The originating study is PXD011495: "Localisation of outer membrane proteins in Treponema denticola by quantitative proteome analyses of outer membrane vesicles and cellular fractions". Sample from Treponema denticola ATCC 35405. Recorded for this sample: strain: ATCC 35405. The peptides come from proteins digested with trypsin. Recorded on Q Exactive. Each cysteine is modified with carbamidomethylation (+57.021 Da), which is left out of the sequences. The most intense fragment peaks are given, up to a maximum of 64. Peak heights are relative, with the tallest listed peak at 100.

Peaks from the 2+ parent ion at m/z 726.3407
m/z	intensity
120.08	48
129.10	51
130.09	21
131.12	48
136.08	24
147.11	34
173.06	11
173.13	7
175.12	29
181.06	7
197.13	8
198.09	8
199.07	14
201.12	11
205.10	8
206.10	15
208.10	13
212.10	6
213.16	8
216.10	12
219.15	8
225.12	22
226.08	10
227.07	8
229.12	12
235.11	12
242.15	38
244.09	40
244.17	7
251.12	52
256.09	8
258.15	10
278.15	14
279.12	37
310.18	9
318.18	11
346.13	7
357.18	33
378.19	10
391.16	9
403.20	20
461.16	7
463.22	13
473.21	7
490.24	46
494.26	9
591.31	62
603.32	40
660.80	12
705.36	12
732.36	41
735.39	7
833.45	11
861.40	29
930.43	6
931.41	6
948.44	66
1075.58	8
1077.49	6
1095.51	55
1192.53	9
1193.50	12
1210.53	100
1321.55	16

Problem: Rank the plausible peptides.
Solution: IQDFSEELSGGNR
Reliability: 99%
Next best: none close

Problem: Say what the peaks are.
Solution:
175.12: y1+
403.20: y4+
490.24: y5+
603.32: y6+
732.36: y7+
861.40: y8+
948.44: y9+
1095.51: y10+
1210.53: y11+
242.15: b2+
357.18: b3+
473.21: y5-NH3+
930.43: y9-H2O+
931.41: y9-NH3+
1077.49: y10-H2O+
1192.53: y11-H2O+
1193.50: y11-NH3+
660.80: y12-H2O++
225.12: b2-NH3+
173.13: int(LS-CO)
201.12: int(LS)
216.10: int(QD-CO)
235.11: int(FS)
244.09: int(QD)
258.15: int(LSG)
346.13: int(SEE)
391.16: int(QDF)
120.08: imm. F
Probably co-isolated: MFVEIKNPPSYK, 2+, precursor 726.88. Ions: y1+ 147.11, b2+ 279.12, y2+ 310.18, b3+ 378.19, y4+ 494.26, y5+ 591.31, y6+ 705.36, y7+ 833.45, y9+ 1075.58